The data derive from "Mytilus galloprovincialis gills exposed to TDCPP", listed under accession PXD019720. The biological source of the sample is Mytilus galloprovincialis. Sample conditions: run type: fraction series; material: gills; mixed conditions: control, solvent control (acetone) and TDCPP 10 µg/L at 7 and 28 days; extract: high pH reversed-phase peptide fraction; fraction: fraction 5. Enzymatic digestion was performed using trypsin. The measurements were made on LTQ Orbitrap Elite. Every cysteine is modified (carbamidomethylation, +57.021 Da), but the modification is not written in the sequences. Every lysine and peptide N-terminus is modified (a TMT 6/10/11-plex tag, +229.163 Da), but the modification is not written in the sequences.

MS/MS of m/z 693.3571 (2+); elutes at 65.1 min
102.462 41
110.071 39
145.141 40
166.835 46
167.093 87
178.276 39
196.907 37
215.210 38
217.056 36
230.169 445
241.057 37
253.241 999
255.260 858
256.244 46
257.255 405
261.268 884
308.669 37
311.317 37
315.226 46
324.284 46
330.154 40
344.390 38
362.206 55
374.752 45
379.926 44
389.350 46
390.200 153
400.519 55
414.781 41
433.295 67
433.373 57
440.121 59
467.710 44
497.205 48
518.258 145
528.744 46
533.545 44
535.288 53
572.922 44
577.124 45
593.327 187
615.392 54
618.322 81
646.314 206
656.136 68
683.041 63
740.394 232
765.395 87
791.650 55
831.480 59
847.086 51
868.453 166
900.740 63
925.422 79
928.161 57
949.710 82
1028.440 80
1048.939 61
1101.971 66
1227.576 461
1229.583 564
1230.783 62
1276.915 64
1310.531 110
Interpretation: CQQFCGK
ID confidence: very strong
Modified residues: only the fixed ones
Chemical formula: C53[13C]8H98N14[15N]2O16S2
Precursor error: -0.1 ppm
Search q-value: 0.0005
Annotation: 433.295 y2, 593.327 y3, 740.394 y4, 868.453 y5, 390.200 b1, 518.258 b2, 646.314 b3, 362.206 a1, 618.322 a3, 230.169 intact tag